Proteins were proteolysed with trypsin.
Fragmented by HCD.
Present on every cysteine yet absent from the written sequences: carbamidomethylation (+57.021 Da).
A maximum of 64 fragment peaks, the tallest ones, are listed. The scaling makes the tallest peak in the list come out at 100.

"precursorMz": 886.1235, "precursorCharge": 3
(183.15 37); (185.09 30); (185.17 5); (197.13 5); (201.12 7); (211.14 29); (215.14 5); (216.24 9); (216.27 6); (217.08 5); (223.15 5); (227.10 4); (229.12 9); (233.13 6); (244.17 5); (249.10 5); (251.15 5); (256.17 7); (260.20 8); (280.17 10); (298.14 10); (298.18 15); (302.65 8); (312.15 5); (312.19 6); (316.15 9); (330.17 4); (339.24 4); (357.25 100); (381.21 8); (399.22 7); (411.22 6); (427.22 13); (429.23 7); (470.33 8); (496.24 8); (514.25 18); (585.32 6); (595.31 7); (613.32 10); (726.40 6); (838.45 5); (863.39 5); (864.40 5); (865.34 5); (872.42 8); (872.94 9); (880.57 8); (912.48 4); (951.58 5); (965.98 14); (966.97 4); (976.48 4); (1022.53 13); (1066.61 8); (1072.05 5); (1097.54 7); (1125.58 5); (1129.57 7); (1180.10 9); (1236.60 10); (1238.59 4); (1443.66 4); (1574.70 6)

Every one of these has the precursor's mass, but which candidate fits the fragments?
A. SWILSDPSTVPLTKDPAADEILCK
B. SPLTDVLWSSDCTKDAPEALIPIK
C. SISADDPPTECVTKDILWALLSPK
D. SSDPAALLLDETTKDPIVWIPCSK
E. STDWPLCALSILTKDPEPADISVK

The answer is B.

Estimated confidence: 99%
Peak identities: y2+ at 260.20, y3+ at 357.25, y4+ at 470.33, y9+ at 951.58, y10+ at 1066.61, y16++ at 872.94, y17++ at 965.98, y18++ at 1022.53, y19++ at 1072.05, y20++ at 1129.57, y21++ at 1180.10, b2+ at 185.09, b3+ at 298.18, b4+ at 399.22, b5+ at 514.25, b6+ at 613.32, b7+ at 726.40, b8+ at 912.48, y3-H2O+ at 339.24, b3-H2O+ at 280.17, b4-H2O+ at 381.21, b5-H2O+ at 496.24, b6-H2O+ at 595.31, int(PL-CO) at 183.15, int(LT-H2O) at 197.13, int(PL) at 211.14, int(LT) at 215.14, int(TD) at 217.08, int(PE) at 227.10, int(APE) at 298.14, int(LTD-H2O) at 312.15, int(PLT) at 312.19, int(TDV) at 316.15, int(LTD) at 330.17, int(PEAL) at 411.22, int(PLTD) at 427.22, int(LTDV) at 429.23